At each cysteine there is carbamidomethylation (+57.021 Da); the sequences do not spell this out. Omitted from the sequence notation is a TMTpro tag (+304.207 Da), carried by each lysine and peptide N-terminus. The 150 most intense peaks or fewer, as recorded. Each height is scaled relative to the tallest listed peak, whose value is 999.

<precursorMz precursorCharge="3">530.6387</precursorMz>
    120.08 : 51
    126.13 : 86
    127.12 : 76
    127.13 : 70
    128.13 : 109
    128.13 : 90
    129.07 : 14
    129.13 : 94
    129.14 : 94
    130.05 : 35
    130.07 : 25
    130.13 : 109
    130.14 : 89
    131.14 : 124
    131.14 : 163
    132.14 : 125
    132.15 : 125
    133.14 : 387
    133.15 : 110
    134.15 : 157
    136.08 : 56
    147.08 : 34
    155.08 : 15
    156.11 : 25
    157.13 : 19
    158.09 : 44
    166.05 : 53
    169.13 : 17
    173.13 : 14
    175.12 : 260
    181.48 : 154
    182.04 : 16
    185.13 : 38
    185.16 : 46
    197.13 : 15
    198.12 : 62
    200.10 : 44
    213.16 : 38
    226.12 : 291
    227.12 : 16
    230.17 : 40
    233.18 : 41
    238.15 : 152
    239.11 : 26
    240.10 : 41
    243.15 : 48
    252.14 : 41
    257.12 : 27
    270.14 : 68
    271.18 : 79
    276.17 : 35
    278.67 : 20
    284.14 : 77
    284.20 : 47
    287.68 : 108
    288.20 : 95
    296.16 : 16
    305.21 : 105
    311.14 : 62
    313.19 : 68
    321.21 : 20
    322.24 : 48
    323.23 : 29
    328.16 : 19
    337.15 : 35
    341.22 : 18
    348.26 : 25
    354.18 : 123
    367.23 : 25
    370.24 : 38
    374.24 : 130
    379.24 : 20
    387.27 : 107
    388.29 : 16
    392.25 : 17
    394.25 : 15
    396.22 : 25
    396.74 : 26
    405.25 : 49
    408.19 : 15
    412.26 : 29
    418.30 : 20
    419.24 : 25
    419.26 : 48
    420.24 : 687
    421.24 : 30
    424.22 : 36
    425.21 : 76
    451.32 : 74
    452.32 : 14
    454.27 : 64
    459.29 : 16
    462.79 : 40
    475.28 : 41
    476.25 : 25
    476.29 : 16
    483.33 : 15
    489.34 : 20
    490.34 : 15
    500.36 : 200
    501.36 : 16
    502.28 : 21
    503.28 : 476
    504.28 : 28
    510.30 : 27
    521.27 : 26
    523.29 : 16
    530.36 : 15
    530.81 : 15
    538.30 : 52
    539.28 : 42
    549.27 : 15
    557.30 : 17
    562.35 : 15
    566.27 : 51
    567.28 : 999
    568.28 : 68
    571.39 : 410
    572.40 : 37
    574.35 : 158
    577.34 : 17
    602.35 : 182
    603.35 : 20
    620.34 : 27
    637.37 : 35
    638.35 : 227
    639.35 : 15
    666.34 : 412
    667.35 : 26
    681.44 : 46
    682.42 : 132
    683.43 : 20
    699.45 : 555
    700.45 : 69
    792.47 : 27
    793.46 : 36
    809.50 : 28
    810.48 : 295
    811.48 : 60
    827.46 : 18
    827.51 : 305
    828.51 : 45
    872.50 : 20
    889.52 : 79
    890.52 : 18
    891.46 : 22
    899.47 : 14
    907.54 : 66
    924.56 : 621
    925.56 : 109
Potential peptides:
  N[Deamidated]M[Oxidation]VPQQALVIR (very strong)
Mods: deamidation on N1 and oxidation on M2 | Calculated monoisotopic mass: 1588.8932 Da | Precursor error: +0.7 ppm | Share of listed intensity explained: 78% | Backbone bonds with an ion: 10 of 10 | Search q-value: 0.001 | Residues whose order the peaks leave open: none
What each peak is: 126.13 (reporter); 127.12 (reporter); 127.13 (reporter); 128.13 (reporter); 128.13 (reporter); 129.13 (reporter); 129.14 (reporter); 130.13 (reporter); 130.14 (reporter); 131.14 (reporter); 131.14 (reporter); 132.14 (reporter); 132.15 (reporter); 133.14 (reporter); 133.15 (reporter); 134.15 (reporter); 157.13 (int(AL-CO)); 158.09 (y1-NH3); 169.13 (int(VP-CO)); 175.12 (y1); 185.13 (int(AL)); 185.16 (int(LV-CO)); 197.13 (int(VP)); 198.12 (int(PQ-CO)); 200.10 (int(QA)); 213.16 (int(LV)); 226.12 (int(PQ)); 227.12 (int(PQ) 13C); 257.12 (int(QQ)); 271.18 (y2-NH3); 284.20 (int(ALV)); 288.20 (y2); 305.21 (whole tag); 313.19 (int(QAL)); 328.16 (int(QQA)); 354.18 (int(PQQ)); 370.24 (y3-NH3); 387.27 (y3); 392.25 (a1); 412.26 (int(QALV)); 420.24 (b1); 421.24 (b1 13C); 425.21 (int(PQQA)); 454.27 (y8-NH3²⁺); 462.79 (y8²⁺); 483.33 (y4-NH3); 500.36 (y4); 501.36 (y4 13C); 503.28 (b2-CH4SO); 504.28 (b2-CH4SO 13C); 538.30 (int(PQQAL)); 539.28 (a2); 549.27 (b2-H2O); 567.28 (b2); 568.28 (b2 13C); 571.39 (y5); 572.40 (y5 13C); 602.35 (b3-CH4SO); 603.35 (b3-CH4SO 13C); 637.37 (int(PQQALV)); 638.35 (a3); 639.35 (a3 13C); 666.34 (b3); 667.35 (b3 13C); 682.42 (y6-NH3); 683.43 (y6-NH3 13C); 699.45 (y6); 700.45 (y6 13C); 810.48 (y7-NH3); 811.48 (y7-NH3 13C); 827.46 (b5-CH4SO); 827.51 (y7); 828.51 (y7 13C); 891.46 (b5); 907.54 (y8-NH3); 924.56 (y8); 925.56 (y8 13C)

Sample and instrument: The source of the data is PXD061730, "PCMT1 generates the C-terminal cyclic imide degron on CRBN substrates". Organisms in this study: Homo sapiens and Mus musculus. Proteins were digested with trypsin. Mass spectrometer Orbitrap Eclipse, fragmentation HCD.